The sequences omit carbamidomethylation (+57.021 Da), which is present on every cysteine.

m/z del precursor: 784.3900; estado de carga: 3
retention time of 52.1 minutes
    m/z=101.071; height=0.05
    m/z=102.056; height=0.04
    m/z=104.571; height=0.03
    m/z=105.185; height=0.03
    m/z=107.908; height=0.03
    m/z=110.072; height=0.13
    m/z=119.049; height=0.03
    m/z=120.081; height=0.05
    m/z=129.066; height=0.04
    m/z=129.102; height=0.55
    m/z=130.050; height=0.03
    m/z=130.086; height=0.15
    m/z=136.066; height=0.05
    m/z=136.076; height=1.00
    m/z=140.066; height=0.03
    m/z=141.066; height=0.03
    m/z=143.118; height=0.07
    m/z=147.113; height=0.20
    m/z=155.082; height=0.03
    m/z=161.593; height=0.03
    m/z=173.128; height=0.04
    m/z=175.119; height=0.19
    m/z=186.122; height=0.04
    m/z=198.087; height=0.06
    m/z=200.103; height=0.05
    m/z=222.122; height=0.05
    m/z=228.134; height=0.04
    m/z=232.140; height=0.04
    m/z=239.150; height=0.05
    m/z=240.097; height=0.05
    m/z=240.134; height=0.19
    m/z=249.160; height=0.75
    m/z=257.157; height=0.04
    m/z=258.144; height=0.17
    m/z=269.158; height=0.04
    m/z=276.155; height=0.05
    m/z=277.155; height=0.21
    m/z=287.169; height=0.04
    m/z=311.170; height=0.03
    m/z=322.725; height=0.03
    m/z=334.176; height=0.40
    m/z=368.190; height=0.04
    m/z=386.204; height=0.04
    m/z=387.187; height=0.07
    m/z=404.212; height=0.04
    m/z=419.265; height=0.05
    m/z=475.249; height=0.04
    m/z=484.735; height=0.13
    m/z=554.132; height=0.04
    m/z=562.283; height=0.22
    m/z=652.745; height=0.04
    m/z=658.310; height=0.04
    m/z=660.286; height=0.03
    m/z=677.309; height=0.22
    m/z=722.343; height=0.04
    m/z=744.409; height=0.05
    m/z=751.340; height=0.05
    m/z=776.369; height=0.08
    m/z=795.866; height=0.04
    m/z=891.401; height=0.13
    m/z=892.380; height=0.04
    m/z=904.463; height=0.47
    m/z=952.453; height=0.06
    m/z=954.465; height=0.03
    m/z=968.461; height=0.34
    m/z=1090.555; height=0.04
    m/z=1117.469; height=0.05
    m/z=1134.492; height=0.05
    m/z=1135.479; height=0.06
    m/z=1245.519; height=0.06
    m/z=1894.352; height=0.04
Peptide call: LYGLGTGVAQKQNEDVDSAQEK picked at isotope +1
Probability correct: 0.90
Chemical formula: C99H160N28O38; Calculated mass: 2349.1448 Da; Bond coverage: 12 of 21; Taxon: Homo sapiens
Annotated peaks: 147.113 (y1); 276.155 (y2); 404.212 (y3); 475.249 (y4); 562.283 (y5); 677.309 (y6); 776.369 (y7); 891.401 (y8); 1134.492 (y10); 952.453 (y18++); 277.155 (b2); 334.176 (b3); 129.102 (y1-H2O); 130.086 (y1-NH3); 258.144 (y2-H2O); 386.204 (y3-H2O); 387.187 (y3-NH3); 660.286 (y6-NH3); 1117.469 (y10-NH3); 1245.519 (y11-NH3); 751.340 (y13-NH3++); 249.160 (a2); 200.103 (internal AQ); 228.134 (internal GLG); 101.071 (Q immonium); 102.056 (E immonium); 136.076 (Y immonium)

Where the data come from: This sample is of Homo sapiens origin. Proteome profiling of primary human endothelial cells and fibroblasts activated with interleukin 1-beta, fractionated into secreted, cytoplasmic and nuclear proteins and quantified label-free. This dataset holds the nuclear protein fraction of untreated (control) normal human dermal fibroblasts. Experimental condition: material: primary fibroblasts; treatment: untreated control; extract: nuclear protein fraction; method: LC-MS/MS Q Exactive, data-dependent, label-free. The proteins had been digested by trypsin. Ion dissociation was performed by HCD.